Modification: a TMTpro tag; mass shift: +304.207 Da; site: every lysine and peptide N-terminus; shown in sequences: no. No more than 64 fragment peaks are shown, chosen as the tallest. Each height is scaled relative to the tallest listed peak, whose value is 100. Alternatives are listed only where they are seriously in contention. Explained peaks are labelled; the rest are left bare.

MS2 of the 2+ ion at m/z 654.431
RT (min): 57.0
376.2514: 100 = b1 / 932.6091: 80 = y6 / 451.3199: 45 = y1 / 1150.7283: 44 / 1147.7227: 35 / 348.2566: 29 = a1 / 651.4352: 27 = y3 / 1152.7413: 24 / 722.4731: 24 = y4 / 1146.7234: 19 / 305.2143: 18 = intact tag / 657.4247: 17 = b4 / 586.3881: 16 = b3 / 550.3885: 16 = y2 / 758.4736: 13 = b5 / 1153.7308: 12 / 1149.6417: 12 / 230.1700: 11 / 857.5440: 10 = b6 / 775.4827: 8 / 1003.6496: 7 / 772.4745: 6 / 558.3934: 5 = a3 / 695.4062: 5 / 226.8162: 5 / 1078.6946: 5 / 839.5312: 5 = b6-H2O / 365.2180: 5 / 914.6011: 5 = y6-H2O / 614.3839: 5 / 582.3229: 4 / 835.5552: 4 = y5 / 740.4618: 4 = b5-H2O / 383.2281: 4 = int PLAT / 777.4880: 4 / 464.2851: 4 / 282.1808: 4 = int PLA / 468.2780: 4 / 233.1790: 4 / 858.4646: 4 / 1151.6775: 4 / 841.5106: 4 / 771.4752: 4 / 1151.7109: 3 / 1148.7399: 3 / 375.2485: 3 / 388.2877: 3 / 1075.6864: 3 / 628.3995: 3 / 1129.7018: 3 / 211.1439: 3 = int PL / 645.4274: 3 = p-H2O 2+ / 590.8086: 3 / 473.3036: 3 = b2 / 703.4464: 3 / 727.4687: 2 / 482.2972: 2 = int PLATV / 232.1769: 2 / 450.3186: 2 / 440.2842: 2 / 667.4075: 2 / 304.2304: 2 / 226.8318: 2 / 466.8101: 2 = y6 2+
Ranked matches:
#1 APLATVK, probability 0.99
Mods: only the fixed ones; Formula: C48[13C]14H108N10[15N]4O15; Source protein: Trigger factor (tig, Q6MH01); Stretches of unproven order: none

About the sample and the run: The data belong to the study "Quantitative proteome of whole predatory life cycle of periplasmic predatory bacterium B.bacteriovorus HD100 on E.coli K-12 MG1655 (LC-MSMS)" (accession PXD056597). This sample is of Bdellovibrio bacteriovorus HD100 origin. The sample: strain: HD100 and K-12 MG1655; material: cell pellet; genotype: wild type; medium: Ca/HEPES buffer. Proteolytic enzyme: trypsin. MS instrument: Orbitrap Fusion Lumos.